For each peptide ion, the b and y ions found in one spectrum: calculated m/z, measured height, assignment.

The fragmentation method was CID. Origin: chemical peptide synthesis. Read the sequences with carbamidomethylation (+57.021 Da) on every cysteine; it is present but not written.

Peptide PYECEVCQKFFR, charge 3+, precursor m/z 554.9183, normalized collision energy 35
- 175.119 (20) [y1]
- 235.132 (10) [y3++]
- 261.123 (150) [b2]
- 299.179 (20) [y4++]
- 322.187 (20) [y2]
- 390.166 (80) [b3]
- 443.224 (80) [y6++]
- 469.256 (150) [y3]
- 492.758 (260) [y7++]
- 550.197 (10) [b4]
- 597.351 (60) [y4]
- 637.294 (430) [y9++]
- 679.239 (100) [b5]
- 701.816 (849) [y10++]
- 725.409 (80) [y5]
- 778.308 (60) [b6]
- 783.347 (999) [y11++]
- 885.440 (60) [y6]
- 938.338 (20) [b7]
- 984.508 (10) [y7]
- 1066.397 (10) [b8]
- 1113.551 (20) [y8]

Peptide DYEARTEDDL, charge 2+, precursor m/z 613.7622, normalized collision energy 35
- 247.129 (190) [y2]
- 279.098 (450) [b2]
- 318.143 (10) [b5++]
- 362.156 (200) [y3]
- 368.667 (30) [b6++]
- 374.677 (40) [y6++]
- 408.140 (350) [b3]
- 410.196 (50) [y7++]
- 433.188 (60) [b7++]
- 474.717 (110) [y8++]
- 479.177 (210) [b4]
- 490.701 (140) [b8++]
- 491.198 (160) [y4]
- 548.215 (719) [b9++]
- 556.249 (200) [y9++]
- 592.246 (749) [y5]
- 635.278 (609) [b5]
- 736.326 (270) [b6]
- 748.347 (450) [y6]
- 819.384 (999) [y7]
- 865.369 (709) [b7]
- 948.427 (949) [y8]
- 980.396 (480) [b8]
- 1095.422 (569) [b9]
- 1111.490 (20) [y9]

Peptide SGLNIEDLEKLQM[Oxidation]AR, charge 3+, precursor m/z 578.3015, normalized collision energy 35
- 258.145 (60) [b3]
- 372.188 (50) [b4]
- 381.718 (20) [y6++]
- 393.191 (20) [y3]
- 446.239 (30) [y7++]
- 485.272 (100) [b5]
- 502.781 (50) [y8++]
- 521.250 (60) [y4]
- 550.285 (10) [b10++]
- 560.295 (170) [y9++]
- 614.314 (10) [b6]
- 624.816 (490) [y10++]
- 634.334 (30) [y5]
- 670.856 (10) [b12++]
- 681.358 (470) [y11++]
- 729.341 (50) [b7]
- 738.380 (999) [y12++]
- 744.374 (10) [b13++]
- 794.922 (150) [y13++]
- 823.433 (60) [y14++]
- 971.468 (10) [b9]

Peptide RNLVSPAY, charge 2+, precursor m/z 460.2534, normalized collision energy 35
- 182.081 (460) [y1]
- 253.118 (10) [y2]
- 334.198 (50) [b6++]
- 350.171 (809) [y3]
- 369.716 (160) [b7++]
- 384.235 (30) [b3]
- 437.203 (569) [y4]
- 483.304 (569) [b4]
- 536.271 (20) [y5]
- 570.336 (919) [b5]
- 738.426 (999) [b7]

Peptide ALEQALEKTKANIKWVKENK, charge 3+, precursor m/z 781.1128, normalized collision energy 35
- 259.650 (24) [y4++]
- 261.156 (120) [y2]
- 314.171 (72) [b3]
- 390.198 (84) [y3]
- 402.224 (48) [y6++]
- 442.230 (60) [b4]
- 466.272 (36) [y7++]
- 492.772 (36) [b9++]
- 513.267 (193) [b5]
- 518.293 (132) [y4]
- 522.814 (48) [y8++]
- 556.819 (24) [b10++]
- 579.835 (96) [y9++]
- 592.338 (48) [b11++]
- 615.354 (180) [y10++]
- 617.362 (180) [y5]
- 626.351 (156) [b6]
- 649.359 (72) [b12++]
- 679.401 (144) [y11++]
- 705.901 (313) [b13++]
- 729.925 (349) [y12++]
- 755.393 (289) [b7]
- 769.949 (999) [b14++]
- 793.972 (277) [y13++]
- 803.441 (518) [y6]
- 858.494 (409) [y14++]
- 862.988 (205) [b15++]
- 883.488 (72) [b8]
- 912.523 (373) [b16++]
- 915.036 (433) [y15++]
- 931.536 (385) [y7]
- 950.554 (530) [y16++]
- 976.570 (385) [b17++]
- 984.536 (180) [b9]
- 1014.584 (433) [y17++]
- 1041.091 (759) [b18++]
- 1044.620 (120) [y8]
- 1079.105 (518) [y18++]
- 1098.113 (265) [b19++]
- 1112.631 (132) [b10]
- 1135.647 (36) [y19++]
- 1158.663 (84) [y9]
- 1183.668 (48) [b11]
- 1229.700 (96) [y10]
- 1297.711 (36) [b12]
- 1357.795 (12) [y11]
- 1410.795 (36) [b13]

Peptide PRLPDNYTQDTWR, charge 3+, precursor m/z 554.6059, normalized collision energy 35
- 175.119 (28) [y1]
- 254.161 (28) [b2]
- 290.166 (70) [b5++]
- 347.188 (84) [b6++]
- 353.169 (98) [y5++]
- 361.198 (84) [y2]
- 367.245 (70) [b3]
- 403.693 (338) [y6++]
- 428.719 (352) [b7++]
- 462.246 (197) [y3]
- 479.243 (746) [b8++]
- 485.225 (141) [y7++]
- 543.272 (929) [b9++]
- 577.273 (647) [y4]
- 579.325 (155) [b5]
- 600.786 (239) [b10++]
- 648.286 (98) [y10++]
- 651.310 (70) [b11++]
- 693.368 (183) [b6]
- 704.828 (42) [y11++]
- 705.331 (999) [y5]
- 744.349 (56) [b12++]
- 782.879 (14) [y12++]
- 806.379 (676) [y6]
- 856.431 (267) [b7]
- 957.479 (84) [b8]
- 969.442 (28) [y7]
- 1083.485 (14) [y8]

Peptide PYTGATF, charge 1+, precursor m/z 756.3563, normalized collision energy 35
- 261.123 (113) [b2]
- 267.134 (113) [y2]
- 362.171 (358) [b3]
- 419.193 (151) [b4]
- 490.230 (999) [b5]
- 496.240 (490) [y5]
- 591.277 (999) [b6]
- 659.304 (75) [y6]

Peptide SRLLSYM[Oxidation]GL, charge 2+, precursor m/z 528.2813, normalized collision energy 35
- 189.123 (170) [y2]
- 244.140 (70) [b2]
- 336.159 (240) [y3]
- 357.224 (60) [b3]
- 434.223 (120) [b7++]
- 462.734 (300) [b8++]
- 470.309 (999) [b4]
- 484.765 (30) [y8++]
- 499.222 (260) [y4]
- 557.341 (270) [b5]
- 586.254 (659) [y5]
- 699.338 (60) [y6]
- 720.404 (280) [b6]
- 812.422 (150) [y7]
- 867.439 (529) [b7]
- 924.461 (110) [b8]

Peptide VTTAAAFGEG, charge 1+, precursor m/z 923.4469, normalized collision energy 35
- 409.172 (10) [y4]
- 444.245 (50) [b5]
- 480.209 (50) [y5]
- 515.282 (160) [b6]
- 551.246 (50) [y6]
- 622.283 (40) [y7]
- 662.351 (320) [b7]
- 719.372 (260) [b8]
- 723.331 (70) [y8]
- 848.415 (999) [b9]

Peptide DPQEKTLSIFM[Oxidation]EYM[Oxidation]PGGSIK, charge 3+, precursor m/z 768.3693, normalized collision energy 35
- 260.197 (40) [y2]
- 341.146 (20) [b3]
- 347.229 (30) [y3]
- 353.184 (10) [y7++]
- 404.250 (40) [y4]
- 434.715 (50) [y8++]
- 450.227 (10) [b8++]
- 461.272 (30) [y5]
- 470.188 (70) [b4]
- 499.237 (20) [y9++]
- 506.769 (40) [b9++]
- 558.325 (999) [y6]
- 572.754 (80) [y10++]
- 580.303 (80) [b10++]
- 598.283 (90) [b5]
- 646.289 (440) [y11++]
- 653.821 (110) [b11++]
- 699.331 (70) [b6]
- 702.831 (150) [y12++]
- 705.360 (430) [y7]
- 718.342 (130) [b12++]
- 746.347 (170) [y13++]
- 799.874 (160) [b13++]
- 802.889 (40) [y14++]
- 812.415 (130) [b7]
- 853.412 (100) [y15++]
- 868.423 (280) [y8]
- 873.392 (410) [b14++]
- 899.447 (130) [b8]
- 917.460 (90) [y16++]
- 921.918 (30) [b15++]
- 950.429 (50) [b16++]
- 978.940 (50) [b17++]
- 981.981 (60) [y17++]
- 997.466 (280) [y9]
- 1012.531 (240) [b9]
- 1022.456 (110) [b18++]
- 1046.010 (50) [y18++]
- 1078.998 (60) [b19++]
- 1094.537 (20) [y19++]
- 1144.501 (120) [y10]
- 1159.599 (100) [b10]
- 1291.570 (80) [y11]
- 1306.635 (20) [b11]
- 1404.654 (10) [y12]

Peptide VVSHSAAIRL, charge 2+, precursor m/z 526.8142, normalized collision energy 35
- 199.144 (50) [b2]
- 286.176 (20) [b3]
- 288.203 (90) [y2]
- 291.156 (10) [b6++]
- 383.216 (10) [b8++]
- 384.230 (260) [y7++]
- 401.287 (80) [y3]
- 423.235 (90) [b4]
- 427.746 (999) [y8++]
- 461.267 (529) [b9++]
- 472.324 (90) [y4]
- 477.280 (180) [y9++]
- 510.267 (150) [b5]
- 543.361 (190) [y5]
- 581.304 (30) [b6]
- 630.393 (559) [y6]
- 652.341 (50) [b7]
- 765.425 (60) [b8]
- 767.452 (70) [y7]
- 854.484 (320) [y8]
- 921.526 (60) [b9]